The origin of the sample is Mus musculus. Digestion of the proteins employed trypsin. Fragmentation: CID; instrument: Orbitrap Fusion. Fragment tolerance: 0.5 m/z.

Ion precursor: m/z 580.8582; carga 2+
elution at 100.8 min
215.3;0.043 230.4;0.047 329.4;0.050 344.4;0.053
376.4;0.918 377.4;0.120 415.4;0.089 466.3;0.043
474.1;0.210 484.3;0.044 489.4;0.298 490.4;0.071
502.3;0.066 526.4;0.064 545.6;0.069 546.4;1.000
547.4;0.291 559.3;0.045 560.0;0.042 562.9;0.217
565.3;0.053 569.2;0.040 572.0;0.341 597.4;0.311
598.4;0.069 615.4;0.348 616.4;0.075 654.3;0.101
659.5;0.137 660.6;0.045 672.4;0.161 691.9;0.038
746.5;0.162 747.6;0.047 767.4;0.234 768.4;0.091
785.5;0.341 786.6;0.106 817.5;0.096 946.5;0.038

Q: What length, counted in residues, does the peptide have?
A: Its length is 9 residues.

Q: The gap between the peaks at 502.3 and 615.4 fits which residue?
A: It works out to 113.1, which fits leucine or isoleucine (L/I) (residue mass 113.1).

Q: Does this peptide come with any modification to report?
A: Yes. Reportable: a TMT 6/10/11-plex tag on K9.

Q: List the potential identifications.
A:
  TLEASLGLK(tmt): 0.99

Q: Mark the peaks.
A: 215.3 is b2, 344.4 is b3, 376.4 is y1, 377.4 is y1 isotope, 415.4 is b4, 474.1 is y7^2+, 484.3 is b5-H2O, 489.4 is y2, 490.4 is y2 isotope, 502.3 is b5, 546.4 is y3, 547.4 is y3 isotope, 572.0 is precursor-H2O^2+, 597.4 is b6-H2O, 615.4 is b6, 616.4 is b6 isotope, 659.5 is y4, 660.6 is y4 isotope, 672.4 is b7, 746.5 is y5, 747.6 is y5 isotope, 785.5 is b8, 786.6 is b8 isotope, 817.5 is y6, 946.5 is y7

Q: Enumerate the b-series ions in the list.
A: b2, b3, b4, b5, b6, b7 and b8.